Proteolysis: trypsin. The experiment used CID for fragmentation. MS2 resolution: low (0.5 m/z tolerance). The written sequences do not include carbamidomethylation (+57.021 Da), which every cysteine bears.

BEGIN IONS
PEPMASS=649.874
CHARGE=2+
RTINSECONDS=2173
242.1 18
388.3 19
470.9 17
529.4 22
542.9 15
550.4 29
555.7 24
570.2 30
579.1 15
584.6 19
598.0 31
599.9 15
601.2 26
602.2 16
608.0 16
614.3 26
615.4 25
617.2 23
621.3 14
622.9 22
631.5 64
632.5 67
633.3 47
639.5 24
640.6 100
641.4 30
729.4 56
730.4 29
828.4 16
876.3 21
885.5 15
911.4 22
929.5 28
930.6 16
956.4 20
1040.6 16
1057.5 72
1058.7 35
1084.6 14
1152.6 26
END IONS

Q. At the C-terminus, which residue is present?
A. Lysine, symbol K.

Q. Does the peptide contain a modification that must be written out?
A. No.

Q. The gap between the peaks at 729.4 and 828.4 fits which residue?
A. Here the gap is 99.0, a match for valine (V) with its residue mass of 99.1.

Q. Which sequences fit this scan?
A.
1. IQQTVQNVLQK, 99%

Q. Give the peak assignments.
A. {"y3": 388.3, "y5": 601.2, "y6": 729.4, "y7": 828.4, "y8": 929.5, "y9": 1057.5, "y9^2": 529.4, "b2": 242.1, "b5": 570.2, "b8": 911.4, "b10": 1152.6, "y9-NH3": 1040.6, "parent-H2O^2": 640.6, "y6 13C": 730.4, "y8 13C": 930.6, "y9 13C": 1058.7}

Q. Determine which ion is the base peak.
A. Assignment for m/z 640.6: parent-H2O^2, i.e. the whole peptide after loss of water.

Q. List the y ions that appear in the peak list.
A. y3, y5, y6, y7, y8 and y9.

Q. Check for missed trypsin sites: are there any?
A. None present.

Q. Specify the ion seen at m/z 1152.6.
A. The peak at m/z 1152.6 comes from b10, that is, the first 10 residues (IQQTVQNVLQ), charge 1+.